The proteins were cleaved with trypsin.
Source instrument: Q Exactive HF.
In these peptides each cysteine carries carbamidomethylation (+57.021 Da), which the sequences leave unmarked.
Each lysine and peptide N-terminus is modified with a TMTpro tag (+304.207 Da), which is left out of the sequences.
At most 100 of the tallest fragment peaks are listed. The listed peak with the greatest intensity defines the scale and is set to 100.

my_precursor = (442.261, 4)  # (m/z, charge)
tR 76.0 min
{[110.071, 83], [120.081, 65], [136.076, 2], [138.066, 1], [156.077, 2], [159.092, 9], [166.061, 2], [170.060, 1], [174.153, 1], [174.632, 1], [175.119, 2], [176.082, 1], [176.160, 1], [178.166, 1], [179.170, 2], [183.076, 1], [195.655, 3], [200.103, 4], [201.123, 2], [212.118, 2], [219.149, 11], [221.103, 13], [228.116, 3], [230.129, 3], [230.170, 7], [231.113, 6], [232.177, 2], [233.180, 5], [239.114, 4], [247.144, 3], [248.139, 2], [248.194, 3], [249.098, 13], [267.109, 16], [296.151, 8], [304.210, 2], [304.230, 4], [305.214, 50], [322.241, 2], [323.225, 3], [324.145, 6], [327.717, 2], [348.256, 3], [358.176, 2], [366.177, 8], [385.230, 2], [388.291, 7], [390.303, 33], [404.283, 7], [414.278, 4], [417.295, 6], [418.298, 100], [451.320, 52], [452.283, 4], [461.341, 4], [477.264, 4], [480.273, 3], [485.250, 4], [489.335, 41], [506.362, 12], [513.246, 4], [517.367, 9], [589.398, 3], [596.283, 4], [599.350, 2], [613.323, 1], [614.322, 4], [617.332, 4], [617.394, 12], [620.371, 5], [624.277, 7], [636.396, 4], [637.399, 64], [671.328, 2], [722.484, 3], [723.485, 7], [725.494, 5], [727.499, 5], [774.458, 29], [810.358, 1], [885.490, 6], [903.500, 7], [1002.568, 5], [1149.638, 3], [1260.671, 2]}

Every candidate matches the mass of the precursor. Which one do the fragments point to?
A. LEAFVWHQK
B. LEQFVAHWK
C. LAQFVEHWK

Answer: C

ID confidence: 99%
Peaks accounted for: 110.071 is imm(H) | 120.081 is imm(F) | 159.092 is imm(W) | 200.103 is int. AQ | 219.149 is int. FV-CO | 239.114 is int. EH-CO | 247.144 is int. FV | 249.098 is int. EH-H2O | 267.109 is int. EH | 296.151 is int. HW-CO | 305.214 is whole tag | 324.145 is int. HW | 366.177 is int. VEH | 390.303 is a1 | 418.298 is b1 | 451.320 is y1 | 461.341 is a2 | 489.335 is b2 | 513.246 is int. FVEH | 589.398 is a3 | 617.394 is b3 | 620.371 is y2-NH3 | 637.399 is y2 | 774.458 is y3 | 885.490 is y4-H2O | 903.500 is y4 | 1002.568 is y5 | 1149.638 is y6 | 1260.671 is y7-NH3